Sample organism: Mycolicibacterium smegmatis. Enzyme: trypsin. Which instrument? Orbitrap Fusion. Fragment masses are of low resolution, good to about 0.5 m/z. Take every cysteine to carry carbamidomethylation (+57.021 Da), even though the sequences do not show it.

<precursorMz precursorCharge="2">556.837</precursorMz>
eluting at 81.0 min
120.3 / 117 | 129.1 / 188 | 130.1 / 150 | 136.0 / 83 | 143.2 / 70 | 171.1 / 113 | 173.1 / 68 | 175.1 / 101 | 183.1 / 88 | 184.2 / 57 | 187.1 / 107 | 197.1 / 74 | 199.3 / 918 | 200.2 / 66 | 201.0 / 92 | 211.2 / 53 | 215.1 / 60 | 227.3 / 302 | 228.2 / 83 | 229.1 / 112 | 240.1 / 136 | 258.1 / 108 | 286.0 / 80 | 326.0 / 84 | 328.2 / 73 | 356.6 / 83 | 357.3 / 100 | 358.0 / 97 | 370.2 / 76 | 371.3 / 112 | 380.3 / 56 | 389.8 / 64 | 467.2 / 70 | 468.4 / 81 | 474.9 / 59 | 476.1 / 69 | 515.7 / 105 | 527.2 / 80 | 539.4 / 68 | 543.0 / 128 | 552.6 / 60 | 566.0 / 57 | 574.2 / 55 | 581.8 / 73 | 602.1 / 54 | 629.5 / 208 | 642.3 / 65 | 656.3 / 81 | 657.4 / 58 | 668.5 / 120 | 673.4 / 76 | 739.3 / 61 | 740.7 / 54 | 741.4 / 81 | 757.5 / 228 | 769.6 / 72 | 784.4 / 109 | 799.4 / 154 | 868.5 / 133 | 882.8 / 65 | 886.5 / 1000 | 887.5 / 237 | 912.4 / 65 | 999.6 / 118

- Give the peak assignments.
  y7 at 886.5, a2 at 199.3, b2 at 227.3, y7 M+1 at 887.5, y6 at 757.5, y5 at 629.5, y7-H2O at 868.5, y8 at 999.6, a3 at 328.2

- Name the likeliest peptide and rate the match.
  LIEQLRELV
ID confidence: 0.99

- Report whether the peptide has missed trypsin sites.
  1 missed: after R6.

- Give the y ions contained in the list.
  y5, y6, y7 and y8.